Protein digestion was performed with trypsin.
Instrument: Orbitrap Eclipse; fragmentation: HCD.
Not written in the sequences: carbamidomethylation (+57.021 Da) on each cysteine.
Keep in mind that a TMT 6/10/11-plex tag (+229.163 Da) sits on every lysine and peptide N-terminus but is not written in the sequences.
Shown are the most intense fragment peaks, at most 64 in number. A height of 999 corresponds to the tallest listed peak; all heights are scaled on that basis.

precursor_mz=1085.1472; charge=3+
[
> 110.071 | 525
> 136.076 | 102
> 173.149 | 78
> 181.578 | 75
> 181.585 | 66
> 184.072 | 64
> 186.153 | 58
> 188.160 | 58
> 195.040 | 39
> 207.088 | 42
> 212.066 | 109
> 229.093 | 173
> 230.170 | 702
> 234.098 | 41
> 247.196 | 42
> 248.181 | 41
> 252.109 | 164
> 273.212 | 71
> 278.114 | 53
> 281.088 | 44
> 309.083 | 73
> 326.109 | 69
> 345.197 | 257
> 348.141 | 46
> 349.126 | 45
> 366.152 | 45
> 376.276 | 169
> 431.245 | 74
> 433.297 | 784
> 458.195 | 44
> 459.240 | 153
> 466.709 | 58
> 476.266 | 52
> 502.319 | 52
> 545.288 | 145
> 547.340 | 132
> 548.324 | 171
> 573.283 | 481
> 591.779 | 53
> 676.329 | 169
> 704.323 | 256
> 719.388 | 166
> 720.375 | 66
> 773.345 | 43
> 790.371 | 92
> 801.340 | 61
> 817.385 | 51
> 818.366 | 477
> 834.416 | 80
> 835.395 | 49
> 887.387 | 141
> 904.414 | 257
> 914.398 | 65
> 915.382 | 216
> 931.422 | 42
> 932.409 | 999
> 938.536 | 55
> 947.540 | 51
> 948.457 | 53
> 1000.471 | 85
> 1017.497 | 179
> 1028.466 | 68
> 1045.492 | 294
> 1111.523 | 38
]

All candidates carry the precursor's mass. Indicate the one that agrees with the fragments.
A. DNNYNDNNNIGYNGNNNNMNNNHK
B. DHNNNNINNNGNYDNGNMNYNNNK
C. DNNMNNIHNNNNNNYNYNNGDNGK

DNNMNNIHNNNNNNYNYNNGDNGK, labeled C.

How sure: good
Assigned peaks: immonium H (110.071), immonium Y (136.076), int(NN) (229.093), whole tag (230.170), int(HN) (252.109), int(NY) (278.114), b1 (345.197), int(HNN) (366.152), y1 (376.276), a2 (431.245), y2 (433.297), b2 (459.240), a3 (545.288), y3 (547.340), b3 (573.283), b8 2+ (591.779), a4 (676.329), b4 (704.323), y5 (719.388), a5 (790.371), b5-NH3 (801.340), b5 (818.366), a6 (904.414), b6-H2O (914.398), b6-NH3 (915.382), b6 (932.409), a7 (1017.497), b7-NH3 (1028.466), b7 (1045.492)